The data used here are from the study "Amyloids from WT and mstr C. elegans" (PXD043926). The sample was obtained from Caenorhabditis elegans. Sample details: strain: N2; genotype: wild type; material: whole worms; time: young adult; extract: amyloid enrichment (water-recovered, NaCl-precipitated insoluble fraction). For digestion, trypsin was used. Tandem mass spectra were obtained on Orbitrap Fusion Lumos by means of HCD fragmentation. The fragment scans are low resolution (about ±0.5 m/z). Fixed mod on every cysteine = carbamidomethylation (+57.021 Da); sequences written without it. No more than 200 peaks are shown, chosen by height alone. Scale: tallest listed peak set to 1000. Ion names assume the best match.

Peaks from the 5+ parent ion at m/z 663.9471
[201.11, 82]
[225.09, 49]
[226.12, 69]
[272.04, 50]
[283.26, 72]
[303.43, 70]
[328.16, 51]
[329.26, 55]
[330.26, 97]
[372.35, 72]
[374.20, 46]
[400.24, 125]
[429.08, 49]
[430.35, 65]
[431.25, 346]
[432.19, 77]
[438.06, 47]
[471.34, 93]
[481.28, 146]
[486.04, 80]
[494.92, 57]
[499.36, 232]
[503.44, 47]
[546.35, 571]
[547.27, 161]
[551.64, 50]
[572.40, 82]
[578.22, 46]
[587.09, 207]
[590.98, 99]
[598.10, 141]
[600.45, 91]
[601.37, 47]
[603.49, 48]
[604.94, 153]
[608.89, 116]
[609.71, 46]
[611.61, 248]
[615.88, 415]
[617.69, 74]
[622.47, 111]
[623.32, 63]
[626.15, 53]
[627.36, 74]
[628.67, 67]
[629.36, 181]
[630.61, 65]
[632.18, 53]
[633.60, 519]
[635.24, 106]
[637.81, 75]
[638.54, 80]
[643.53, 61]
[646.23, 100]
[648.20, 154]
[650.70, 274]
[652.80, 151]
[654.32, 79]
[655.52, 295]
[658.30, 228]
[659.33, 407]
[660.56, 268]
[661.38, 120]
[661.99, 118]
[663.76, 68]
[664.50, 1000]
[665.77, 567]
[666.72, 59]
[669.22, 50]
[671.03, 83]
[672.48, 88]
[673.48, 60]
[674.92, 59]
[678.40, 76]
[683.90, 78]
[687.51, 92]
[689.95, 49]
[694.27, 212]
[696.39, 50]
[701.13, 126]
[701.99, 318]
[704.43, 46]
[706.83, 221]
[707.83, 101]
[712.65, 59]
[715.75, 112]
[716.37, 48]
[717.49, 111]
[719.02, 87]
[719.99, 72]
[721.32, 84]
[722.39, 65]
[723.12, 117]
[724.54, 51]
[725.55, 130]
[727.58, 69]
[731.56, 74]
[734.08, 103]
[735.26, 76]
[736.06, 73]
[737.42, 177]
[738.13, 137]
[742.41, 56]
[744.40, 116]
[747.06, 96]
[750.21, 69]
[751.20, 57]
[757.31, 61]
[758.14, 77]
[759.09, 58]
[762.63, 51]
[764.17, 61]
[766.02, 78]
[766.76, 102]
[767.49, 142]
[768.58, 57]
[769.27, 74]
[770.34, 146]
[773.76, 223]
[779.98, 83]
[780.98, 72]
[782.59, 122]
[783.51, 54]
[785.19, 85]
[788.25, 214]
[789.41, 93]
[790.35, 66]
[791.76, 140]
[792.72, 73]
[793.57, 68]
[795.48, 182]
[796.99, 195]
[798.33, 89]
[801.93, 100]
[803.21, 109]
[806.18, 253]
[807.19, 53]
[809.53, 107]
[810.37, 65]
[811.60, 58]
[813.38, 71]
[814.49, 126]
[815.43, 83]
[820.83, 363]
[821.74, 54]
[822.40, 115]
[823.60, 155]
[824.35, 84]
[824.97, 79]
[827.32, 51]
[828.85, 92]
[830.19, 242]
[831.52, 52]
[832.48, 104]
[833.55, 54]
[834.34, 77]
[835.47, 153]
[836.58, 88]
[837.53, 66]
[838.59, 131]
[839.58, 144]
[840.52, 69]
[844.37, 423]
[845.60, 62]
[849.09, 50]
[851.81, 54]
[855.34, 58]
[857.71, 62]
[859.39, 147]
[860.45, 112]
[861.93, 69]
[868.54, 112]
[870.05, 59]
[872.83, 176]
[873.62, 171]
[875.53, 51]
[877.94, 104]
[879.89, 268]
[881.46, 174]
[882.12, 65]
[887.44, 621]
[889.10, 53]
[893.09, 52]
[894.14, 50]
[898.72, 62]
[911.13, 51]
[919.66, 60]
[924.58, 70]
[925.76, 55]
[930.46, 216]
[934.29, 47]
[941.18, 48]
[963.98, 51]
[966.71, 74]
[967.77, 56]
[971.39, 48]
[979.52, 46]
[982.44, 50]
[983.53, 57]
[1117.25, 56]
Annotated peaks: {"603.49": "y5", "773.76": "y7", "879.89": "y15++", "330.26": "b3"}
Best hit: DTIFKYQDGYILVEDLEEWLALGLITEK at M+1 (highly likely)
Modifications: none
Elemental formula: C155H236N32O48
Calculated monoisotopic mass: 3313.7010 Da
Share of listed intensity explained: 3%
Measured neutral mass: 3314.699 Da (M+1 peak)
Residues the ladder does not order: D1-I3, F4-V13, E14-A21, L22-G23, L24-K28